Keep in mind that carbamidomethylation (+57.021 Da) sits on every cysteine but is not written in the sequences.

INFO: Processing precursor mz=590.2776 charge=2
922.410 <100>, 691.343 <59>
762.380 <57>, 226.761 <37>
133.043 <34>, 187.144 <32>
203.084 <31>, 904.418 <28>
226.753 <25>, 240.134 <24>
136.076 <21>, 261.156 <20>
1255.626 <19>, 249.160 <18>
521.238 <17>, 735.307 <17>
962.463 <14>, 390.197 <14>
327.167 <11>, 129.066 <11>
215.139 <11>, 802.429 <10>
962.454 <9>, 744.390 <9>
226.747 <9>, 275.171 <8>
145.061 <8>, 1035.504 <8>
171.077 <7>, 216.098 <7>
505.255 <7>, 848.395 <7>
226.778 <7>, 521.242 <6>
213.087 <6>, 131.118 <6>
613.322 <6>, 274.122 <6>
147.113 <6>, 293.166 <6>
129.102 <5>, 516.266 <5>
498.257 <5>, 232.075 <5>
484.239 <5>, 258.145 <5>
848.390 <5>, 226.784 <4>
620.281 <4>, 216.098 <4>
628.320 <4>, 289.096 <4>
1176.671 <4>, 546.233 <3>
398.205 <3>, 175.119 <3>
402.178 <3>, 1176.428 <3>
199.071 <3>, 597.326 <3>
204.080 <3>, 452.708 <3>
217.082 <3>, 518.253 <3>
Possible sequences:
1. [+43.0058]-TLCAGIMEGGK (prob. 85%)
Monoisotopic mass: 1178.5424 Da
Error: -1.5 ppm
Intensity explained: 48%
Cleavages seen: 9 of 10
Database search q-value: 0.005
Source protein: BATXSVSP6 (A0A1L8D674)
Fragment ions:
- internal AG, 129.066
- y1-H2O+, 129.102
- Imm-C(cam), 133.043
- b1+, 145.061
- y1+, 147.113
- internal CA-CO, 204.080
- internal CA, 232.075
- b2-H2O+, 240.134
- b2+, 258.145
- y3+, 261.156
- internal LC, 274.122
- internal CAG, 289.096
- y4+, 390.197
- internal LCAG, 402.178
- y9-H2O++, 452.708
- y10++, 518.253
- y5+, 521.238
- b5+, 546.233
- y7+, 691.343
- y8+, 762.380
- y9+, 922.410
- y10+, 1035.504

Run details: Sample conditions: material: venom (pooled per species); extract: in-solution tryptic digest (FASP); setting: wild-caught, Amazon rainforest. The proteins were cleaved with trypsin. MS instrument: Orbitrap Exploris 480.